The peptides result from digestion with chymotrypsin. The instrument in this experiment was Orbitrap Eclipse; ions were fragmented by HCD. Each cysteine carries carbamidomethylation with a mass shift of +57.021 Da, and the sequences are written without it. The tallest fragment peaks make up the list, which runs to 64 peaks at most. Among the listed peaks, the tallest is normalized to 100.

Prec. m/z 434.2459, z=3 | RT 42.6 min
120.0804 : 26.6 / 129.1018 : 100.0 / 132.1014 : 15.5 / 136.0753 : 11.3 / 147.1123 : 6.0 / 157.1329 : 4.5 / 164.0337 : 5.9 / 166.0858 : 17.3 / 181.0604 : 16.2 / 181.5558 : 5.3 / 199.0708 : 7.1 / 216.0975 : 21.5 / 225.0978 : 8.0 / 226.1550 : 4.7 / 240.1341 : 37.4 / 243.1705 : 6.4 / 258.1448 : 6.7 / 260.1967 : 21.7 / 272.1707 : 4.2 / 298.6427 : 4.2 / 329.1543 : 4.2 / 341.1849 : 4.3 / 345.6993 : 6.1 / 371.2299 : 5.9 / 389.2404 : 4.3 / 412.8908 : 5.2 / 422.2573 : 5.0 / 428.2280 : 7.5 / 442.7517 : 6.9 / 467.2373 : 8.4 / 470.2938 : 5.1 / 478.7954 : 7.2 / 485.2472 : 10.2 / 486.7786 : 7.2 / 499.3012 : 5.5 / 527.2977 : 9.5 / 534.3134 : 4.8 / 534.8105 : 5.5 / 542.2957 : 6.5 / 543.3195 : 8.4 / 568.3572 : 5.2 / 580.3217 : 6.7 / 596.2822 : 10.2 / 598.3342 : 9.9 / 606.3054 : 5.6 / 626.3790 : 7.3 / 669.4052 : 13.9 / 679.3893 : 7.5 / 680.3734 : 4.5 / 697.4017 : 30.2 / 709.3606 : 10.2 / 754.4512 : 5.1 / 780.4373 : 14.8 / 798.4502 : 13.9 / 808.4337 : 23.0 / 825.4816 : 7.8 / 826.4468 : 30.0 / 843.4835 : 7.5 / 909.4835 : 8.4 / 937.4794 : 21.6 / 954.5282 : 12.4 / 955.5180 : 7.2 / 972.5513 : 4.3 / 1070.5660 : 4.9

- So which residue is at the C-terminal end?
  L/I, leucine or isoleucine.

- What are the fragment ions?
  - y1, 132.1014
- b2-NH3, 199.0708
- b2, 216.0975
- y2-NH3, 243.1705
- y2, 260.1967
- y3-H2O, 371.2299
- y3, 389.2404
- y4-H2O, 470.2938
- y8++, 478.7954
- y9-H2O++, 534.3134
- y9-NH3++, 534.8105
- y9++, 543.3195

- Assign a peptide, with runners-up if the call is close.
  {"SQEAQRIVEKL": 0.99}

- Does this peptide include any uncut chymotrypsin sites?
  Zero missed sites.

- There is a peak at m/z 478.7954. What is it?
  The m/z 478.7954 peak is y8++, meaning the last 8 residues (AQRIVEKL), charge 2+.